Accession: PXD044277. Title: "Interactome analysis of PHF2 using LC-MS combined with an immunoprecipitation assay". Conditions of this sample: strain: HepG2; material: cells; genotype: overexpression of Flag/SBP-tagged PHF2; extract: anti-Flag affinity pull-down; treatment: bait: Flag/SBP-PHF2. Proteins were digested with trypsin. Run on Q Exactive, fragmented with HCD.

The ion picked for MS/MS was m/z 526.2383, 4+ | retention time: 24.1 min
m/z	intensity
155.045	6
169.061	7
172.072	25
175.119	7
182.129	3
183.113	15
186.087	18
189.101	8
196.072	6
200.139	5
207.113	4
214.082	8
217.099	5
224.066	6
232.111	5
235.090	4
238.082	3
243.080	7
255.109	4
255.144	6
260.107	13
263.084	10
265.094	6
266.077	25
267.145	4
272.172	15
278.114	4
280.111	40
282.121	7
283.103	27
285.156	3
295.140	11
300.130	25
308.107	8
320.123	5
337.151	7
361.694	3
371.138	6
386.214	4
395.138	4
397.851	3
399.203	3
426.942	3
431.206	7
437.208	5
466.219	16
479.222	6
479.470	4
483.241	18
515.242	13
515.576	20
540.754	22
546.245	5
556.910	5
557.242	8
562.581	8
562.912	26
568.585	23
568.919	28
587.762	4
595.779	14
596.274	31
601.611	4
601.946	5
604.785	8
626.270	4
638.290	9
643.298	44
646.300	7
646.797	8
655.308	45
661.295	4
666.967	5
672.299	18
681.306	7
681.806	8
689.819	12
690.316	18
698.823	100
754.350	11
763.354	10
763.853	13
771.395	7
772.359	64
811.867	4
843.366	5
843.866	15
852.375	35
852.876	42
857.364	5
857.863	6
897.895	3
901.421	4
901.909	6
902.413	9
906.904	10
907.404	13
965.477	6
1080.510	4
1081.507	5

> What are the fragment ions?
155.045 is b2-17, 172.072 is b2, 175.119 is y1, 186.087 is internal GQ, 232.111 is internal VC(+57.02)-28, 255.144 is y2-17, 260.107 is internal VC(+57.02), 272.172 is y2, 280.111 is internal C(+57.02)F-28, 282.121 is b3-18, 283.103 is b3-17, 285.156 is internal GQV, 300.130 is b3, 308.107 is internal C(+57.02)F, 386.214 is y3, 395.138 is internal C(+57.02)FS, 399.203 is b4, 437.208 is y10(3+), 466.219 is y11(3+), 483.241 is y7(2+), 515.242 is y12(3+), 515.576 is y12(3+) isotope, 540.754 is y8(2+), 546.245 is y4, 568.585 is y13(3+), 568.919 is y13(3+) isotope, 595.779 is y9-18(2+), 596.274 is y9-17(2+), 601.611 is y14(3+), 601.946 is y14(3+) isotope, 604.785 is y9(2+), 626.270 is y5-17, 643.298 is y5, 646.300 is y10-18(2+), 646.797 is y10-17(2+), 655.308 is y10(2+), 689.819 is y11-18(2+), 690.316 is y11-17(2+), 698.823 is y11(2+), 763.354 is y12-18(2+), 763.853 is y12-18(2+) isotope, 771.395 is y6, 772.359 is y12(2+), 843.366 is y13-18(2+), 843.866 is y13-17(2+), 852.375 is y13(2+), 852.876 is y13(2+) isotope, 901.909 is y14(2+), 902.413 is y14(2+) isotope, 965.477 is y7, 1080.510 is y8, 1081.507 is y8 isotope

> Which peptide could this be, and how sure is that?
NGQVC(+57.02)FSTQDH(+57.02)KPC(+57.02)NPR [85%]

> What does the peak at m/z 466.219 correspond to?
The annotation at m/z 466.219 is y11(3+), which stands for the last 11 residues (STQDHKPCNPR), charge 3+.

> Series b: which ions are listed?
b2, b3 and b4.

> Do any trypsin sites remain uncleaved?
No site was missed.

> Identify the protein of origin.
Protein phosphatase 1B (PPM1B, O75688), residues 159 to 175.